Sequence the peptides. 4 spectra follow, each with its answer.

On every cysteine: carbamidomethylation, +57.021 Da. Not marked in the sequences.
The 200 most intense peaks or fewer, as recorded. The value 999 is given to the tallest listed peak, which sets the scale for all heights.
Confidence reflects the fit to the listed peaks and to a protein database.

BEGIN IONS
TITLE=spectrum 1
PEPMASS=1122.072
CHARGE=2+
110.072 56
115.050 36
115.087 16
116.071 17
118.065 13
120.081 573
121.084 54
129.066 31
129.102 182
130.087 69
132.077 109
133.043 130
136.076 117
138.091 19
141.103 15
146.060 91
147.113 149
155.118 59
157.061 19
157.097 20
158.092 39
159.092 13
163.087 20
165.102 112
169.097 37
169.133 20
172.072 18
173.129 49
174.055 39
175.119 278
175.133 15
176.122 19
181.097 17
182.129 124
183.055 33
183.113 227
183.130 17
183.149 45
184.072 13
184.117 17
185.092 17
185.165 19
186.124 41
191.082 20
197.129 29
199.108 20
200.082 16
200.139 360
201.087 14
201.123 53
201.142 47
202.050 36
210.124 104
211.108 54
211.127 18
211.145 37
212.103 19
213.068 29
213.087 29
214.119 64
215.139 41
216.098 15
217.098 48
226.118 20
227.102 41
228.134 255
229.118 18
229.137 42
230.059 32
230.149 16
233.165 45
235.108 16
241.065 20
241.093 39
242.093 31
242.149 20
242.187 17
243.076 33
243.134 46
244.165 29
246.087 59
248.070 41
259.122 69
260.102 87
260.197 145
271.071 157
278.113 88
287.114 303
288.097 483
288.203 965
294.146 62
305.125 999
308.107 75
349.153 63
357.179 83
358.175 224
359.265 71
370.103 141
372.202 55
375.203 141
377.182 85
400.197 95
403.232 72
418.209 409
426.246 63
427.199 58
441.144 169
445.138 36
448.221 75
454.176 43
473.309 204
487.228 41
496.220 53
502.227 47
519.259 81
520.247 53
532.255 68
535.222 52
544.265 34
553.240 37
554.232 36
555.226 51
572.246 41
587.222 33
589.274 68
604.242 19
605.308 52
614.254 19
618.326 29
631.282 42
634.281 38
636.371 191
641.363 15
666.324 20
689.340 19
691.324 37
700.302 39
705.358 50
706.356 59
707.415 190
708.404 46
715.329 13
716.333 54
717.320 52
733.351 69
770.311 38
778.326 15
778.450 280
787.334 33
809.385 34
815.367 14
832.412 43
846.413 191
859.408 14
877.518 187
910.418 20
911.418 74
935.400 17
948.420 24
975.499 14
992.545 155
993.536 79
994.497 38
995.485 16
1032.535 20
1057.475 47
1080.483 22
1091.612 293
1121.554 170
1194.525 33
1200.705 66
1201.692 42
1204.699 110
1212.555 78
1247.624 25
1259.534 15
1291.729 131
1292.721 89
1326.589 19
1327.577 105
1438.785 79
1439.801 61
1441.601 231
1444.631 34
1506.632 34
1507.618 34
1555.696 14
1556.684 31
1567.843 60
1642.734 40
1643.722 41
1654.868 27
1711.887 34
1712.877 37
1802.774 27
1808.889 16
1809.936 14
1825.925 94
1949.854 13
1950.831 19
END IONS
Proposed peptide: NW[Trp->Kynurenin]INGSEFSIVDVAAYNVIK
Conf.: highly likely, 90%
Explained intensity: 49%
Fragment ions:
120.08,F immonium
121.08,F immonium isotope
129.10,y1-18
130.09,y1-17
136.08,Y immonium
147.11,y1
159.09,W immonium
172.07,int. NG
173.13,int. SI-28
183.11,int. SI-18
186.12,int. NV-28
200.14,int. IN-28
201.12,int. SI
201.14,int. IN-28 isotope
214.12,int. NV
217.10,int. FS-18
228.13,int. IN
229.14,int. IN isotope
235.11,int. FS
242.15,int. VAA
242.19,y2-18
260.20,y2
278.11,int. YN
287.11,b2-18
288.10,b2-17
305.13,b2
349.15,int. AYN
357.18,int. DVAA
359.27,y3
377.18,int. YNV
400.20,b3-18
418.21,b3
448.22,int. AYNV
473.31,y4
532.26,b4
572.25,b5-17
589.27,b5
636.37,y5
707.42,y6
778.45,y7
787.33,b7-18
877.52,y8
935.40,b8-17
992.55,y9
1091.61,y10
1204.70,y11
1291.73,y12
1438.79,y13
1567.84,y14
1654.87,y15
1711.89,y16
1712.88,y16 isotope
1808.89,y17-17
1825.93,y17

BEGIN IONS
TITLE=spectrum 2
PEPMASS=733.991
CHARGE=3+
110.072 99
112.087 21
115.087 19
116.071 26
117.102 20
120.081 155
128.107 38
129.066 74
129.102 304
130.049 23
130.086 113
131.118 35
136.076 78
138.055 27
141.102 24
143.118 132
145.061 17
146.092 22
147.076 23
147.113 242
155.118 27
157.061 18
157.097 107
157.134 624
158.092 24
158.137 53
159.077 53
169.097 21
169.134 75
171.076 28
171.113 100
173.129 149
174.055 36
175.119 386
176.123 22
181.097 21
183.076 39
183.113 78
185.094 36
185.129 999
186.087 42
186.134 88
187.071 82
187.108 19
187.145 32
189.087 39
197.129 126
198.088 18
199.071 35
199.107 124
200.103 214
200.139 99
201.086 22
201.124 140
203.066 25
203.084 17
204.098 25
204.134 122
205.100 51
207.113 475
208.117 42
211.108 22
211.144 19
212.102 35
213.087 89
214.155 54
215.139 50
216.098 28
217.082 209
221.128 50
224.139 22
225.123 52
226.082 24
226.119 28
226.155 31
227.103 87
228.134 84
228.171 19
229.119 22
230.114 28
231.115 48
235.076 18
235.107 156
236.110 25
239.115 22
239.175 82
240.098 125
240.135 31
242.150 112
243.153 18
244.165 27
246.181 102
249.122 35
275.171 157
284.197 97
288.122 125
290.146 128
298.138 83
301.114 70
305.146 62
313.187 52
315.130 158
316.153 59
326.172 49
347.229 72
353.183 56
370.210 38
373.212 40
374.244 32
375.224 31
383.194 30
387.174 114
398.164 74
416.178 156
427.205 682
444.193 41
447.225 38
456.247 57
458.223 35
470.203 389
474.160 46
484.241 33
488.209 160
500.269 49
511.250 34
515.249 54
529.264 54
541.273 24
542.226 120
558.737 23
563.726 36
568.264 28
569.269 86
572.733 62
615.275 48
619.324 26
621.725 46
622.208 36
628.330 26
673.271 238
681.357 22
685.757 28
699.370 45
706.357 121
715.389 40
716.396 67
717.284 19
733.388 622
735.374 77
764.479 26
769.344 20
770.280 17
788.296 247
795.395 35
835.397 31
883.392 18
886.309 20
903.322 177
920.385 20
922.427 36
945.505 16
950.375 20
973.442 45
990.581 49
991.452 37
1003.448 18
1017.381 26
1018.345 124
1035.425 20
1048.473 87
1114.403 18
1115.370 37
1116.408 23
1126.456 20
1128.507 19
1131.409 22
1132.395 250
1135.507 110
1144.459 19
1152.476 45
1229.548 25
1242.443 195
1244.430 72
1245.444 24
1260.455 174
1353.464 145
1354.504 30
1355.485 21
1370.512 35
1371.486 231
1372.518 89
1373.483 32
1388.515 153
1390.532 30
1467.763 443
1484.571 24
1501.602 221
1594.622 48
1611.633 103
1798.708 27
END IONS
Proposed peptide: IAVTDAQLQQNN[Deamidated]DDMDHDR
Conf.: highly likely, 95%
Explained intensity: 38%
Protein: E1 ubiquitin-activating enzyme (LOC118269427, A0A2H1X2R9)
Fragment ions:
110.07,H immonium
112.09,R-17 immonium
157.13,a2
158.09,y1-17
158.14,a2 isotope
175.12,y1
176.12,y1 isotope
185.13,b2
186.13,b2 isotope
205.10,y3-18^2+
284.20,b3
290.15,y2
298.14,int. VTD-18
313.19,int. AQL
315.13,int. DAQ
316.15,int. VTD
370.21,int. QLQ
416.18,int. TDAQ
427.21,y3
500.27,b5
542.23,y4
621.73,y10-18^2+
673.27,y5
681.36,b7-18
685.76,y11-18^2+
699.37,b7
788.30,y6
886.31,y7-17
903.32,y7
950.38,y16-17^2+
1018.35,y8
1035.43,y18-17^2+
1115.37,y9-17
1132.40,y9
1242.44,y10-18
1260.46,y10
1370.51,y11-18
1371.49,y11-17
1388.52,y11
1484.57,y12-17
1501.60,y12
1611.63,y13-18
1798.71,y15-17

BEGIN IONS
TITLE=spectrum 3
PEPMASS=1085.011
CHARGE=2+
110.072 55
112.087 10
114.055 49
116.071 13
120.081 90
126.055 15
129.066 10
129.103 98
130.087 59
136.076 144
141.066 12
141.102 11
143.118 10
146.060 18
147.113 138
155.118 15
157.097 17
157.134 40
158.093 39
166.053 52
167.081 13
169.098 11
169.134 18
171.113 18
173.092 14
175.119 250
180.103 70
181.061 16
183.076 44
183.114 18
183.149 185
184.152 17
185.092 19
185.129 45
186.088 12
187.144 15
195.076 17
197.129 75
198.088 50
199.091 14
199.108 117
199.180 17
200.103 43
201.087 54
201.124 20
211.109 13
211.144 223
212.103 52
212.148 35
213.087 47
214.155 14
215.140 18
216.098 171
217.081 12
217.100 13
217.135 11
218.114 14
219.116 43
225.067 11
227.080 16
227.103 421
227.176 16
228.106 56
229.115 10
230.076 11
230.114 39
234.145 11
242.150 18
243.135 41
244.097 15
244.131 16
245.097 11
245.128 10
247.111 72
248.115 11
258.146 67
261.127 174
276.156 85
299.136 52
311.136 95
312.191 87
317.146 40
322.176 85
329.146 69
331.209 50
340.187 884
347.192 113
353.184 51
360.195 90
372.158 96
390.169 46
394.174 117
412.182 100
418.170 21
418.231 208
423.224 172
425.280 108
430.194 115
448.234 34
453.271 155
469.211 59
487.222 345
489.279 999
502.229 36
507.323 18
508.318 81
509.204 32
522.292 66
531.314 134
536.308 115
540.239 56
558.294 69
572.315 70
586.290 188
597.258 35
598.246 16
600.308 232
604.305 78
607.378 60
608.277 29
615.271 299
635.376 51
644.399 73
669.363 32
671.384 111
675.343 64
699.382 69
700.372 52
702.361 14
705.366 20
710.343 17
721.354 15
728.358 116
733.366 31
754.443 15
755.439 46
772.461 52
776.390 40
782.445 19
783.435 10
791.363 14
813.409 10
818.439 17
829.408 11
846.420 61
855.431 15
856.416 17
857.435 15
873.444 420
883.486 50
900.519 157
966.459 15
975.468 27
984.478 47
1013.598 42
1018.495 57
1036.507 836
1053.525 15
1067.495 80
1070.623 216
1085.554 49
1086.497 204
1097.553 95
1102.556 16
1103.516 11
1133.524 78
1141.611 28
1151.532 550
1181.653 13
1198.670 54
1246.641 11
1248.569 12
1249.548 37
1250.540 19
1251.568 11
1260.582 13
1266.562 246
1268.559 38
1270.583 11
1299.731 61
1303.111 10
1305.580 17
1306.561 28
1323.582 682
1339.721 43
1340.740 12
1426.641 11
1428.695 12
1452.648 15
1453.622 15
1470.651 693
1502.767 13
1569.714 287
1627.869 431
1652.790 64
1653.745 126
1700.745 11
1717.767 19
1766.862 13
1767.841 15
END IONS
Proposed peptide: LPELM[Oxidation]VFGN[Deamidated]DYPTADGTGVR
Conf.: almost certain, 99%
Explained intensity: 61%
Fragment ions:
112.09,R-17 immonium
120.08,F immonium
129.10,int. GV-28
136.08,Y immonium
157.10,int. GV
158.09,y1-17
171.11,int. PT-28
173.09,int. TA
175.12,y1
183.15,a2
184.15,a2 isotope
198.09,int. GTG-18
199.09,int. GTG-18 isotope
199.11,int. PT
211.14,b2
212.15,b2 isotope
215.14,int. EL-28
216.10,int. GTG
217.10,int. GTG isotope
219.12,int. M[Oxidation]V-28
227.10,int. PE
228.11,int. PE isotope
243.14,int. EL
247.11,int. M[Oxidation]V
248.12,int. M[Oxidation]V isotope
258.15,int. TGV
261.13,int. LM[Oxidation]
312.19,a3
322.18,b3-18
331.21,y3
340.19,b3
360.20,int. LM[Oxidation]V
372.16,int. ELM[Oxidation]-18
390.17,int. ELM[Oxidation]
425.28,a4
453.27,b4
487.22,int. PELM[Oxidation]
489.28,y5
536.31,b5-64
572.32,a5
586.29,y6-18
600.31,b5
604.31,y6
635.38,b6-64
675.34,y7
776.39,y8
782.45,b7-64
855.43,y9-18
856.42,y9-17
873.44,y9
1018.50,b9
1036.51,y10
1133.52,b10
1151.53,y11
1266.56,y12
1305.58,y13-18
1306.56,y13-17
1323.58,y13
1452.65,y14-18
1453.62,y14-17
1470.65,y14
1569.71,y15

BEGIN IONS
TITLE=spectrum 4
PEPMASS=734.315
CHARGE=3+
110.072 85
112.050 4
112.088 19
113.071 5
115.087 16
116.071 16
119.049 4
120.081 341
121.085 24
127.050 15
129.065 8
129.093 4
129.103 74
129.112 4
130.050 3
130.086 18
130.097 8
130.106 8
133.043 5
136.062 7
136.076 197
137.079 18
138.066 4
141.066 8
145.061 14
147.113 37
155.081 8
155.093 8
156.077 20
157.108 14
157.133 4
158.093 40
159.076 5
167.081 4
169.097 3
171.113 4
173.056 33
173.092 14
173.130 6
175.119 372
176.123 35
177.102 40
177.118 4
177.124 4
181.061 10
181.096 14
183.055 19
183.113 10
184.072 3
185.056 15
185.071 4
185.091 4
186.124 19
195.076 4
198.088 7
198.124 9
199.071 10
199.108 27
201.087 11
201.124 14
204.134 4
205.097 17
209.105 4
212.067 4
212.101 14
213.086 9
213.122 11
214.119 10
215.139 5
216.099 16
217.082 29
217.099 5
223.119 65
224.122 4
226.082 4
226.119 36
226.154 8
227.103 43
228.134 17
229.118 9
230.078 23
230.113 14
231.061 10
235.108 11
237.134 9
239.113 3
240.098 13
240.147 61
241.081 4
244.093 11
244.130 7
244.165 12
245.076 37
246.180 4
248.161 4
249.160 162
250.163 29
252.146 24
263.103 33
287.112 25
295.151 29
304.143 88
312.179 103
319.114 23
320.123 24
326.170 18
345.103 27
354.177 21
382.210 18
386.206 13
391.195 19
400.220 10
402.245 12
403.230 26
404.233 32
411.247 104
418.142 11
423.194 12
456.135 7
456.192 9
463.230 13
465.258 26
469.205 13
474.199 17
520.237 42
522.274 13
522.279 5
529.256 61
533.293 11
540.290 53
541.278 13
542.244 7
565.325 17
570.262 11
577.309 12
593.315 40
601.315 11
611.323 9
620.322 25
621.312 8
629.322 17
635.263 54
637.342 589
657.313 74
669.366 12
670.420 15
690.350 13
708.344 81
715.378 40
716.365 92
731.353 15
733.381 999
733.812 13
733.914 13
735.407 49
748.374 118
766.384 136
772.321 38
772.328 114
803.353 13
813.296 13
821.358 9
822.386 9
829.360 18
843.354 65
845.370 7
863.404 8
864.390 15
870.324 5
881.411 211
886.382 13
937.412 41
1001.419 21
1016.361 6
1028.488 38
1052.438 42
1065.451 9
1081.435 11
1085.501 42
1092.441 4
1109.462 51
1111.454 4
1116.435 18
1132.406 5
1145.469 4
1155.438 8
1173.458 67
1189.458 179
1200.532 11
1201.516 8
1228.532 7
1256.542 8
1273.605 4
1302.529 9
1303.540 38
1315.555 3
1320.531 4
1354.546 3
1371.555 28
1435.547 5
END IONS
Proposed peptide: M[Oxidation]RPQQN[Deamidated]GGDDGFDEPEVHR
Conf.: almost certain, 98%
Explained intensity: 53%
Fragment ions:
110.07,H immonium
112.09,R-17 immonium
120.08,F immonium
121.09,F immonium isotope
129.11,R immonium
145.06,int. N[Deamidated]G-28
157.11,y1-18
158.09,y1-17
173.06,int. N[Deamidated]G
175.12,y1
176.12,y1 isotope
177.10,int. GF-28
177.12,y1 2nd isotope
198.12,int. PQ-28
199.11,int. EP-28
201.12,int. EV-28
205.10,int. GF
216.10,int. QN[Deamidated]-28
217.08,int. DE-28
226.12,int. PQ
227.10,int. EP
229.12,int. EV
230.08,int. N[Deamidated]GG
231.06,int. DD
235.11,int. FD-28
237.13,int. VH
240.15,b2-64
244.09,int. QN[Deamidated]
245.08,int. DE
263.10,int. FD
295.15,y2-17
304.14,b2
312.18,y2
320.12,int. DGF
326.17,int. PEV
345.10,int. N[Deamidated]GGD
354.18,int. PQQ
411.25,y3
463.23,int. PEVH
465.26,b4-64
469.21,int. PQQN[Deamidated]
522.27,y4-18
529.26,b4
540.29,y4
593.32,b5-64
620.32,y5-17
629.32,a5
637.34,y5
657.31,b5
708.34,b6-64
748.37,y6-18
766.38,y6
822.39,b8-64
829.36,b7
863.40,y7-18
864.39,y7-17
881.41,y7
886.38,b8
937.41,b9-64
1001.42,b9
1028.49,y8
1052.44,b10-64
1085.50,y9
1109.46,b11-64
1116.44,b10
1145.47,a11
1155.44,b11-18
1173.46,b11
1200.53,y10
1302.53,b12-18
1315.56,y11
1320.53,b12
1371.56,b13-64
1435.55,b13

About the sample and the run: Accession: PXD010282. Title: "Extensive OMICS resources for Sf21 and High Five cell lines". Species in the dataset: Spodoptera frugiperda and Trichoplusia ni. Proteins were digested with trypsin. Where isotope peaks gave a fragment's charge, it was converted to its singly charged m/z.